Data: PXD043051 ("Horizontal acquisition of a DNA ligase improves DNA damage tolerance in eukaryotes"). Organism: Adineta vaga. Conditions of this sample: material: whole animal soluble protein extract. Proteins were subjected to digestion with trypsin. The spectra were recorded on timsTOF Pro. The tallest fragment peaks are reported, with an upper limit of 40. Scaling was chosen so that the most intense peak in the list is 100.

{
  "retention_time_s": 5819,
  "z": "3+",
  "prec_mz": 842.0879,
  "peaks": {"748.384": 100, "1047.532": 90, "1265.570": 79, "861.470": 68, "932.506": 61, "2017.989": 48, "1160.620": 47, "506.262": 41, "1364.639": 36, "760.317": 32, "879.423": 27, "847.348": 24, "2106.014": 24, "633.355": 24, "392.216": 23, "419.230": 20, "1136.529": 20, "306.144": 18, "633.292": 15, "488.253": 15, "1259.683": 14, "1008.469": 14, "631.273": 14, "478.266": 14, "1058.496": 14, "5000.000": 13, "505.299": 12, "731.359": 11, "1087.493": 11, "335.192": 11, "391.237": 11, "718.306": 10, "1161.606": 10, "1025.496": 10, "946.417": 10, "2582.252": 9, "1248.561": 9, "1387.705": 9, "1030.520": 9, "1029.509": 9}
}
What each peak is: 335.192 = y3, 392.216 = y4, 505.299 = y5, 633.355 = y6, 748.384 = y7, 861.470 = y8, 932.506 = y9, 1047.532 = y10, 1160.620 = y11, 1259.683 = y12, 2106.014 = y19, 306.144 = b3, 419.230 = b4, 506.262 = b5, 879.423 = b8, 1008.469 = b9, 1136.529 = b10, 1265.570 = b11, 1364.639 = b12, 731.359 = y7-NH3, 488.253 = b5-H2O, 391.237 = a4, 478.266 = a5, 631.273 = int PFEEQ, 760.317 = int PFEEQE
Candidate peptides: {"TGFLSPFEEQEVLDALDQLGSTK": "99%"}
Calculated monoisotopic mass: 2523.2381 Da
Intensity explained: 80%
Observed mass: 2523.242 Da
Order not fixed by the main ion series: T1-F3, P6-E8, S21-K23